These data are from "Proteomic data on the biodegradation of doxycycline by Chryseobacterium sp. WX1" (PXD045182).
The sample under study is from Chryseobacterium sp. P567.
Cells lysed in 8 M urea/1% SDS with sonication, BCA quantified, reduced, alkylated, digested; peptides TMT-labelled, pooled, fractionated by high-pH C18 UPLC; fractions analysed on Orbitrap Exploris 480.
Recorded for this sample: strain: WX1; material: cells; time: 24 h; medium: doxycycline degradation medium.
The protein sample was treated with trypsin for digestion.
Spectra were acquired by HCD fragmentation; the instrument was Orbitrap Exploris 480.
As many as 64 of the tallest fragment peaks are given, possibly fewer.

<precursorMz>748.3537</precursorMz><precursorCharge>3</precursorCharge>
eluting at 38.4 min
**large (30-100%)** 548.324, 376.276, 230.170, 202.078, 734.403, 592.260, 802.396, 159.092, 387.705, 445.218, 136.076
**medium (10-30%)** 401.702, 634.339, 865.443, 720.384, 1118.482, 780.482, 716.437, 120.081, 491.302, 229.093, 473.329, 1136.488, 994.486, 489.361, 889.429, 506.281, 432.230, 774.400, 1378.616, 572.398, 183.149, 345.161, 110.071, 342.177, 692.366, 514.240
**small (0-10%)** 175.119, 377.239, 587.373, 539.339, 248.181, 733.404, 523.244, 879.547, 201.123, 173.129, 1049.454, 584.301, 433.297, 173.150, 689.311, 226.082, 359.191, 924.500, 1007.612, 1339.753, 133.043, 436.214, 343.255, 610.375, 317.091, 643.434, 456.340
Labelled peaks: 376.276 y1 +K[+229.1629], 491.302 y2 +D, 548.324 y3 +G, 734.403 y4 +W, 865.443 y5 +M, 994.486 y6 +E, 432.230 b2 +[+229.1629]-SD, 592.260 b3 +C[+57.0215], 689.311 b4 +P, 802.396 b5 +I, 889.429 b6 +S, 1049.454 b7 +C[+57.0215], 1136.488 b8 +S, 1378.616 b10 +LE, 359.191 y4-NH3 2+, 1118.482 b8-H2O, 774.400 a5, 173.129 internal IS-CO, 201.123 internal IS, 133.043 immonium C(cam), 159.092 immonium W, 230.170 whole tag
Proposed peptide: [+229.1629]-SDC[+57.0215]PISC[+57.0215]SLEMWGDK[+229.1629]
Confidence: very strong, 99%
Precursor error: -3.6 ppm
Intensity explained: 51%
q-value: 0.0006